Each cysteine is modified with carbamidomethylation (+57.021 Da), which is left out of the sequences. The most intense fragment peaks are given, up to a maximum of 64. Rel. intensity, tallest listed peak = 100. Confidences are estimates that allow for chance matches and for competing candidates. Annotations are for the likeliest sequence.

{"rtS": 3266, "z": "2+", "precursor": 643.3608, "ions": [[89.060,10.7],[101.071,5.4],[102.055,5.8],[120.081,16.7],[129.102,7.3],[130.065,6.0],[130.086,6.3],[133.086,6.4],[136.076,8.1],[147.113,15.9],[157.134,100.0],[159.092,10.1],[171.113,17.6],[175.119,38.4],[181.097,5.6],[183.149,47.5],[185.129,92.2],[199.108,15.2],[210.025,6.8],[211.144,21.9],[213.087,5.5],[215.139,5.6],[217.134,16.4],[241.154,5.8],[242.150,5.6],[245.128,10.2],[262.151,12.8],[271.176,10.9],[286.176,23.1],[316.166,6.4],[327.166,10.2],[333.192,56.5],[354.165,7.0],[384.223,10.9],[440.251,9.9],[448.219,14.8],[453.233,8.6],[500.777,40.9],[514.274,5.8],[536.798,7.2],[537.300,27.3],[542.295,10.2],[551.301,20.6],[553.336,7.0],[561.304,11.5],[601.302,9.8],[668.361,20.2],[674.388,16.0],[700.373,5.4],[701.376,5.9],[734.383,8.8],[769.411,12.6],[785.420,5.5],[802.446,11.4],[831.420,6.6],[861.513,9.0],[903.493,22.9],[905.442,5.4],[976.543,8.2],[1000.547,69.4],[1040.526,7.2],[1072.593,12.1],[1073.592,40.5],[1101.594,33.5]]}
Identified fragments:
a2	157.134
b2	185.129
y8	1000.547
y2	333.192
y8++	500.777
y9	1101.594
b3	286.176
y7	903.493
y9++	551.301
internal PTQLLD	668.361
internal TP-CO	171.113
y5	674.388
y1	147.113
internal TP	199.108
y3	448.219
y4	561.304
y6	802.446
internal PTQ	327.166
y9-H2O++	542.295
Imm-W	159.092
internal PTQL	440.251
y1-H2O	129.102
internal PTQLL	553.336
y2-NH3	316.166
y1-NH3	130.086
internal IT	215.139
internal TP-H2O	181.097
internal QL	242.150
y6-NH3	785.420
Imm-Q	101.071
Peptide call: AITPTQLLDWK
P(correct): 0.99
Bonds covered: 9 of 10 | Organism: Synechocystis sp. | Observed mass: 1284.707 Da

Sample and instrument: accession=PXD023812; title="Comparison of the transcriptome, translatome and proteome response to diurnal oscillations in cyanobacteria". Biological source: Synechocystis sp. PCC 6803 substr. GT-I. Recorded for this sample: strain: PCC 6803 substrain GT-I; material: cells; medium: BG-11; setting: turbidostat photobioreactor, artificial day-night light regime, 7% CO2. The digest was prepared with trypsin. Acquisition details: instrument Q Exactive HF, fragmentation HCD.